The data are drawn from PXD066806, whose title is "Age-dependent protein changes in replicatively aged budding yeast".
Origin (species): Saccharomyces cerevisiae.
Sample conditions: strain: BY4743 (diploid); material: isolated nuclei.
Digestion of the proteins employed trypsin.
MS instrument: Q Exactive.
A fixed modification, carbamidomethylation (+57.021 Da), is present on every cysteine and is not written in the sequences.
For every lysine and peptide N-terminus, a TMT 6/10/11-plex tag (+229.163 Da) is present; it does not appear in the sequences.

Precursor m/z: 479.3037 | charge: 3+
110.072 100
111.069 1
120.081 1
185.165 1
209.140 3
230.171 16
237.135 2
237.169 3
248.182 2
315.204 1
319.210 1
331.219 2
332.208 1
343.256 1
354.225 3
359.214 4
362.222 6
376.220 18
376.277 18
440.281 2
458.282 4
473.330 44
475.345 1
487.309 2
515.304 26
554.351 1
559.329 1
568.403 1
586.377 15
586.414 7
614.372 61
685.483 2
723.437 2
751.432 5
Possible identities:
* EVGVHVLPK	99%
PTMs: only the fixed ones
Chemical formula: C61[13C]8H116N14[15N]2O16
Monoisotopic mass: 1434.8964 Da
Precursor error: -5.0 ppm
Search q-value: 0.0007
Protein match: Adenosylhomocysteinase (SAH1, P39954)
Species: Saccharomyces cerevisiae
Cleavage: one end was not made by the enzyme
Stretches of unproven order: none
Peak identities: 110.072 (imm H); 209.140 (int. VH-CO); 230.171 (whole tag); 237.135 (int. VH); 237.169 (y2(2+)); 331.219 (a1); 359.214 (b1); 376.220 (b5(2+)); 376.277 (y1); 458.282 (b2); 473.330 (y2); 487.309 (a3); 515.304 (b3); 568.403 (y3-H2O); 586.377 (a4); 586.414 (y3); 614.372 (b4); 685.483 (y4); 723.437 (a5); 751.432 (b5)